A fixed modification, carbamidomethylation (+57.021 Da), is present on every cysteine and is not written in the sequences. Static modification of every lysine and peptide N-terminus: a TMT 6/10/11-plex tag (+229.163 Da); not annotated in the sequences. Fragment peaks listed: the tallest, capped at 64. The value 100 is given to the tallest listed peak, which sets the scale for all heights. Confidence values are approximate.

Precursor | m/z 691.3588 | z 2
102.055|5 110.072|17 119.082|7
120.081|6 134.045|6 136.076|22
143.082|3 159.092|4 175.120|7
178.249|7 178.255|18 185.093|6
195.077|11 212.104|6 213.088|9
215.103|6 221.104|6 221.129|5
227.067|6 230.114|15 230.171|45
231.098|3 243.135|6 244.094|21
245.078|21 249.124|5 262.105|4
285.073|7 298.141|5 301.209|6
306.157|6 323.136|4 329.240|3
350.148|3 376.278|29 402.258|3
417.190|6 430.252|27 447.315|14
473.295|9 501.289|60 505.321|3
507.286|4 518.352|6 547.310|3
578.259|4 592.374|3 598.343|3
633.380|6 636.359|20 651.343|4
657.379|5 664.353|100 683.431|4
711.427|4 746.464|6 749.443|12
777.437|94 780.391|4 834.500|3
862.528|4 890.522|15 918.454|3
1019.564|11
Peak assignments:
- 134.045: y1 +D
- 262.105: y2 +Q
- 301.209: b1 +A
- 430.252: b2 +E
- 501.289: b3 +A
- 664.353: b4 +Y
- 777.437: b5 +L
- 890.522: b6 +I
- 1019.564: b7 +E
- 244.094: y2-H2O
- 245.078: y2-NH3
- 402.258: a2
- 473.295: a3
- 636.359: a4
- 749.443: a5
- 862.528: a6
- 212.104: TQ-H2O internal
- 213.088: ET-H2O internal
- 230.114: TQ internal
- 231.098: ET internal
- 243.135: IE internal
- 102.055: imm(E)
- 136.076: imm(Y)
- 230.171: intact tag
Plausible peptides:
  AEAYLIETQD (confident)
Modifications: only the fixed ones | Monoisotopic mass: 1380.6976 Da | Precursor mass error: +4.0 ppm | Matched intensity: 67% | Bonds covered: 9 of 9 | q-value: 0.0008 | Protein: Major membrane immunogen, membrane-anchored lipoprotein (Dhaf_1503, B8FP30) | Protein positions: 116-125 | Organism: Desulfitobacterium hafniense | Order taken from the database: none

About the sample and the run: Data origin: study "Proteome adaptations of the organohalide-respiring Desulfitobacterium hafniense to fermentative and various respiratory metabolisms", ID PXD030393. The sample analysed here came from Desulfitobacterium hafniense DCB-2. Conditions of this sample: strain: DCB-2; material: cells; extract: OFF-Gel peptide fraction; fraction: 01. The proteins were cleaved with trypsin. The spectra come from Orbitrap Fusion Lumos, and fragmentation was by HCD.